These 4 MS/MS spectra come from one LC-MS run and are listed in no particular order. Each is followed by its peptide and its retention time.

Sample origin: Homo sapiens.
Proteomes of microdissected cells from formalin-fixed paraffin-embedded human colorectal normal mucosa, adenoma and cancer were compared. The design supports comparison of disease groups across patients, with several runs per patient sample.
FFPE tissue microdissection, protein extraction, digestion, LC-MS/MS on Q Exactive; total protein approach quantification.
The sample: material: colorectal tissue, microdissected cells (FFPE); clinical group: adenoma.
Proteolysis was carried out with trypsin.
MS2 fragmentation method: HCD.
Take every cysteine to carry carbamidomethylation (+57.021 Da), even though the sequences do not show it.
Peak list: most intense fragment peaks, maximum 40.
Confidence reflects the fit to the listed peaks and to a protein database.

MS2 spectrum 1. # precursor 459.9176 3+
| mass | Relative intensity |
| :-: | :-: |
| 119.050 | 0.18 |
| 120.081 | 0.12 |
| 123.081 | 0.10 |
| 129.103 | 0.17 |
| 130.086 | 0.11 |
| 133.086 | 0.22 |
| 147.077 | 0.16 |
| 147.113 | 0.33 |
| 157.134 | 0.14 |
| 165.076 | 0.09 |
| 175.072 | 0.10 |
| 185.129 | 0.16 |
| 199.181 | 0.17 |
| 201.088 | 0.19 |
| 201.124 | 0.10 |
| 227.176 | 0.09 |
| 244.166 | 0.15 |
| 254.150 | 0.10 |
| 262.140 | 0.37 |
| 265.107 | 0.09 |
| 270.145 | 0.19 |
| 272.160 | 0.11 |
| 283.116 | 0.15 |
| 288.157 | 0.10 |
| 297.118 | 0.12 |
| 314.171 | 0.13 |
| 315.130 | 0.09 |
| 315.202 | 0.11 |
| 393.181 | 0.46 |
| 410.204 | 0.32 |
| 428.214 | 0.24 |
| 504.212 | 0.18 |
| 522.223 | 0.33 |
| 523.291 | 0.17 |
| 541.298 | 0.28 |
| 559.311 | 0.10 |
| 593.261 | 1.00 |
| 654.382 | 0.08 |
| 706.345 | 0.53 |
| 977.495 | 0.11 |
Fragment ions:
* 147.113 = y1 +K
* 262.140 = y2 +D
* 393.181 = y3 +M
* 522.223 = y4 +E
* 593.261 = y5 +A
* 706.345 = y6 +L
* 977.495 = y9 +SAL
* 175.072 = b2 +SS
* 288.157 = b3 +L
* 559.311 = b6 +LSA
* 129.103 = y1-18
* 130.086 = y1-17
* 504.212 = y4-18
* 270.145 = b3-18
* 541.298 = b6-18
* 654.382 = b7-18
* 147.077 = a2
* 157.134 = internal AL-28
* 185.129 = internal AL
* 199.181 = internal LL-28
* 201.088 = internal AE
* 201.124 = internal SL
* 227.176 = internal LL
* 254.150 = internal LSA-18
* 272.160 = internal LSA
* 314.171 = internal LAE
Ranking: {"SSLLSALLAEMDK": 0.99}
Elution time: 213.2 minutes

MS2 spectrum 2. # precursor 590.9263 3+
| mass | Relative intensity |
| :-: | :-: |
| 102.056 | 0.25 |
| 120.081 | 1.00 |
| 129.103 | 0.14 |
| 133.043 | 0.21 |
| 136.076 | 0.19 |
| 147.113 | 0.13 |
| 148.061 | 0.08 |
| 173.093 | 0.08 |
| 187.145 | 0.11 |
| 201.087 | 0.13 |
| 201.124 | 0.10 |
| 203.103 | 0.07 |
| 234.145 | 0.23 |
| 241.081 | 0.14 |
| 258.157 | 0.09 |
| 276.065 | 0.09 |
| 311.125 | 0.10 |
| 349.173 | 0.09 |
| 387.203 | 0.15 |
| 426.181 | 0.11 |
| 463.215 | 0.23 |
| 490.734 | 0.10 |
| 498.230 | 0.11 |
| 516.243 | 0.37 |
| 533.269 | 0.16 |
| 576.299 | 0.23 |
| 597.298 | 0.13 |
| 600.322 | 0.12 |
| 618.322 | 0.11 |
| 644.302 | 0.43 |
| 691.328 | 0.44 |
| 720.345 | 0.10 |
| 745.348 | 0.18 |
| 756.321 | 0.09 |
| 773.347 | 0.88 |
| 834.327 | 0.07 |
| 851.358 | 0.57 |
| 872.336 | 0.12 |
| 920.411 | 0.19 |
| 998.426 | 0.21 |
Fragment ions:
* 147.113 = y1 +K
* 234.145 = y2 +S
* 349.173 = y3 +D
* 463.215 = y4 +N
* 576.299 = y5 +L
* 691.328 = y6 +D
* 851.358 = y7 +C
* 426.181 = y7(2+)
* 998.426 = y8 +F
* 258.157 = b2 +RT
* 387.203 = b3 +E
* 516.243 = b4 +E
* 644.302 = b5 +Q
* 773.347 = b6 +E
* 920.411 = b7 +F
* 129.103 = y1-18
* 834.327 = y7-17
* 498.230 = b4-18
* 756.321 = b6-17
* 745.348 = a6
* 276.065 = internal CD
* 102.056 = imm(E)
* 120.081 = imm(F)
* 133.043 = imm(C(cam))
Ranking: {"RTEEQEFCDLNDSK": 0.99}
Elution time: 72.7 minutes

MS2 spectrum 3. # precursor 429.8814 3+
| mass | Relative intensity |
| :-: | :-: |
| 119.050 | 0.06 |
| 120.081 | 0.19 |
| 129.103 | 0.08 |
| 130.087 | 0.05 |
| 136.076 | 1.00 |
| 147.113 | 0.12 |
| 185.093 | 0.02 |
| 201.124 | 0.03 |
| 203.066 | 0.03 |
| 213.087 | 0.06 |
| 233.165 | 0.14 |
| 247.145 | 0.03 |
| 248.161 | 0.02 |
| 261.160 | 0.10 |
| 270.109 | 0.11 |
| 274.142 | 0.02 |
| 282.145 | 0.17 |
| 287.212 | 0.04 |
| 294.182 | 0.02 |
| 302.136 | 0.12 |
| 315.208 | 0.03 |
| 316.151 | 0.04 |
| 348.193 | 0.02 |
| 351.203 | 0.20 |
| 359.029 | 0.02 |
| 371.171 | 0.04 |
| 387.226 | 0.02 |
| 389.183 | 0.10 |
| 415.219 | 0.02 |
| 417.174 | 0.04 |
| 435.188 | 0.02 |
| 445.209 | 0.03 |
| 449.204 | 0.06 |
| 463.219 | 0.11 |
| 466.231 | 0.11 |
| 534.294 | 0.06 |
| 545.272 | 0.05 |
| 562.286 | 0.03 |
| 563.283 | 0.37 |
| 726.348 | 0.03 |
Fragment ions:
* 147.113 = y1 +K
* 294.182 = y2 +F
* 351.203 = y3 +G
* 466.231 = y4 +D
* 563.283 = y5 +P
* 282.145 = y5(2+)
* 726.348 = y6 +Y
* 261.160 = b2 +FL
* 348.193 = b3 +S
* 463.219 = b4 +D
* 562.286 = b5 +V
* 129.103 = y1-18
* 130.087 = y1-17
* 449.204 = y4-17
* 545.272 = y5-18
* 445.209 = b4-18
* 233.165 = a2
* 534.294 = a5
* 185.093 = internal PD-28
* 201.124 = internal LS
* 203.066 = internal SD
* 213.087 = internal PD
* 270.109 = internal PDG
* 302.136 = internal SDV
* 316.151 = internal LSD
* 415.219 = internal LSDV
* 120.081 = imm(F)
* 136.076 = imm(Y)
Ranking: {"FLSDVYPDGFK": 0.99}
Elution time: 140.9 minutes

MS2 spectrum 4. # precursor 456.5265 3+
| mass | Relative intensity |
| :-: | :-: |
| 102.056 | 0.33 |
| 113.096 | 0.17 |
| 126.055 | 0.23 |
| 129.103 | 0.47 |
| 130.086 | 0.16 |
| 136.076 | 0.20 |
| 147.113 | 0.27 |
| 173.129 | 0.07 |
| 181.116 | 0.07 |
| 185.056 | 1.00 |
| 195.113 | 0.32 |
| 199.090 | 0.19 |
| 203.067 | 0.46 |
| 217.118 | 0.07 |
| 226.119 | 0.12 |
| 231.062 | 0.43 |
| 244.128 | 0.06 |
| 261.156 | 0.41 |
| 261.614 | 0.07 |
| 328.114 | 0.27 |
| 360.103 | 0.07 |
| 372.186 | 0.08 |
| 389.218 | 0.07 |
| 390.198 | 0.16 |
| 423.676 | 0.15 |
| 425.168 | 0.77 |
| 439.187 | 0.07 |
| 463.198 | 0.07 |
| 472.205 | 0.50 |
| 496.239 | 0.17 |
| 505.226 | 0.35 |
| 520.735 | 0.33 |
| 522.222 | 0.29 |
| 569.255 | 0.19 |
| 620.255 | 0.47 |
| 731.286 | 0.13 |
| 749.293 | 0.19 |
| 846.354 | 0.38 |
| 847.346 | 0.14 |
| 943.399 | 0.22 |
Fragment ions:
* 147.113 = y1 +K
* 261.156 = y2 +N
* 390.198 = y3 +E
* 505.226 = y4 +D
* 620.255 = y5 +D
* 749.293 = y6 +E
* 846.354 = y7 +P
* 423.676 = y7(2+)
* 943.399 = y8 +P
* 472.205 = y8(2+)
* 520.735 = y9(2+) +P
* 569.255 = y10(2+) +P
* 231.062 = b2 +DD
* 328.114 = b3 +P
* 425.168 = b4 +P
* 522.222 = b5 +P
* 129.103 = y1-18
* 130.086 = y1-17
* 244.128 = y2-17
* 372.186 = y3-18
* 731.286 = y6-18
* 463.198 = y8-18(2+)
* 203.067 = a2
* 195.113 = internal PP
* 360.103 = internal EDD
* 389.218 = internal PPPP
* 102.056 = imm(E)
Ranking: {"DDPPPPEDDENK": 0.99}
Elution time: 32.4 minutes